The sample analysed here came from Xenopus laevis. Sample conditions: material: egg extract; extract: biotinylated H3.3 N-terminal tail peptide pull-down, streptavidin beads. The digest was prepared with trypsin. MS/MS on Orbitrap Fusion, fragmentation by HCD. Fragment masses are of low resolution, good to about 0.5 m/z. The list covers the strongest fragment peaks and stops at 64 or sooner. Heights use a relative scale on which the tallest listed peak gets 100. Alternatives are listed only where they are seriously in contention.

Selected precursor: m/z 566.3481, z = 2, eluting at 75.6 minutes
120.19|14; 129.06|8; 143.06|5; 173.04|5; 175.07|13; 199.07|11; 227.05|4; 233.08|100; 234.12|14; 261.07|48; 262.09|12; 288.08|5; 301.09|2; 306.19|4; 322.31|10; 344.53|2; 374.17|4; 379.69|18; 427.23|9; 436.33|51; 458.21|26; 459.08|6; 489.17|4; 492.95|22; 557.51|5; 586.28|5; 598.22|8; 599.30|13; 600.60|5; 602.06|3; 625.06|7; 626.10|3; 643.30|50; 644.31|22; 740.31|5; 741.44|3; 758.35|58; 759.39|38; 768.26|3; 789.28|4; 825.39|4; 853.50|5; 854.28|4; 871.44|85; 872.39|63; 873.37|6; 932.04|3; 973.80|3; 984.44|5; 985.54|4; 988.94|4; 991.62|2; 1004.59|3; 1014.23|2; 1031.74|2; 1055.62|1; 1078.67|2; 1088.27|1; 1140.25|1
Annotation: 175.07 (y1+), 288.08 (y2+), 458.21 (y4+), 586.28 (y5+), 643.30 (y6+), 322.31 (y6++), 758.35 (y7+), 379.69 (y7++), 871.44 (y8+), 436.33 (y8++), 984.44 (y9+), 492.95 (y9++), 261.07 (b2+), 374.17 (b3+), 489.17 (b4+), 740.31 (y7-H2O+), 853.50 (y8-H2O+), 427.23 (y8-H2O++), 233.08 (a2+), 459.08 (y4+ iso1), 644.31 (y6+ iso1), 985.54 (y9+ iso1)
Candidate sequences:
1. FIIDGKGILR | 99%
Matched intensity: 67%; Precursor neutral mass: 1130.682 Da; Termini: one end was not made by the enzyme